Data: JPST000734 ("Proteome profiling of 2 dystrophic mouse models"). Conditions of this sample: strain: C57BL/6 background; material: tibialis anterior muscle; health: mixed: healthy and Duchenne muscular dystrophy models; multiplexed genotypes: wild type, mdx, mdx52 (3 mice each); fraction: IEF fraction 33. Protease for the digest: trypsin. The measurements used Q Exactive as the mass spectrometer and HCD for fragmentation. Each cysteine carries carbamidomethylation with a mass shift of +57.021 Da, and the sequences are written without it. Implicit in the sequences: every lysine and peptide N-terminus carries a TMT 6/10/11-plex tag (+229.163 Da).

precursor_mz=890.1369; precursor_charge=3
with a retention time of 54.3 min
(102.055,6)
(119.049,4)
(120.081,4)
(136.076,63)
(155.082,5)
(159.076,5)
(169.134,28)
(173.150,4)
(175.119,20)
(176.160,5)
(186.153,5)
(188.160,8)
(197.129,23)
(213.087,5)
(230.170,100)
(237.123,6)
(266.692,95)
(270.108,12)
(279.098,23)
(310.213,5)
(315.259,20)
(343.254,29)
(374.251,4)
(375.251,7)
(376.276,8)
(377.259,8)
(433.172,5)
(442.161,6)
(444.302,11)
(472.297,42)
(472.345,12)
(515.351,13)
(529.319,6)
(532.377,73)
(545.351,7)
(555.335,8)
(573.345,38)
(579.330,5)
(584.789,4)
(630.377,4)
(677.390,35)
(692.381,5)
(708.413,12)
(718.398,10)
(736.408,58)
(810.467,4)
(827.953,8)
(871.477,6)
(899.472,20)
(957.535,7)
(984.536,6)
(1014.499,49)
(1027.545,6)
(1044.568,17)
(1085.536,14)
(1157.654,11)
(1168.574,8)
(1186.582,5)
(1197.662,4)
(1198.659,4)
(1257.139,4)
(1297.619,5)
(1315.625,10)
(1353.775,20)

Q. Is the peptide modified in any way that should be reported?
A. Yes. To report: deamidation on N6.

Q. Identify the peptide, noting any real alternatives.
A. LETYYN[+0.9840]ATEPVISFYDKR 0.99

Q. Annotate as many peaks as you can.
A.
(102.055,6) imm(E)
(119.049,4) none
(120.081,4) imm(F)
(136.076,63) imm(Y)
(155.082,5) none
(159.076,5) none
(169.134,28) int. PV-CO
(173.150,4) none
(175.119,20) y1+
(176.160,5) none
(186.153,5) none
(188.160,8) none
(197.129,23) int. PV
(213.087,5) none
(230.170,100) cleaved tag
(237.123,6) none
(266.692,95) y2++
(270.108,12) none
(279.098,23) int. YN[+0.9840]
(310.213,5) int. PVI
(315.259,20) a1+
(343.254,29) b1+
(374.251,4) none
(375.251,7) none
(376.276,8) none
(377.259,8) none
(433.172,5) none
(442.161,6) int. YYN[+0.9840]
(444.302,11) a2+
(472.297,42) b2+
(472.345,12) none
(515.351,13) y2-NH3+
(529.319,6) none
(532.377,73) y2+
(545.351,7) a3+
(555.335,8) b3-H2O+
(573.345,38) b3+
(579.330,5) y7++
(584.789,4) none
(630.377,4) y3-NH3+
(677.390,35) y9++
(692.381,5) none
(708.413,12) a4+
(718.398,10) b4-H2O+
(736.408,58) b4+
(810.467,4) y4+
(827.953,8) y12++
(871.477,6) a5+
(899.472,20) b5+
(957.535,7) y5+
(984.536,6) none
(1014.499,49) b6+
(1027.545,6) y6-NH3+
(1044.568,17) y6+
(1085.536,14) b7+
(1157.654,11) y7+
(1168.574,8) b8-H2O+
(1186.582,5) b8+
(1197.662,4) none
(1198.659,4) none
(1257.139,4) none
(1297.619,5) b9-H2O+
(1315.625,10) b9+
(1353.775,20) y9+

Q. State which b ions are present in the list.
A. b1, b2, b3, b4, b5, b6, b7, b8 and b9.

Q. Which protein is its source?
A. Adenylate kinase isoenzyme 1 (Ak1, Q9R0Y5), residues 150 to 167.

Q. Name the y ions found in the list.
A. y1, y2, y4, y5, y6, y7, y9 and y12.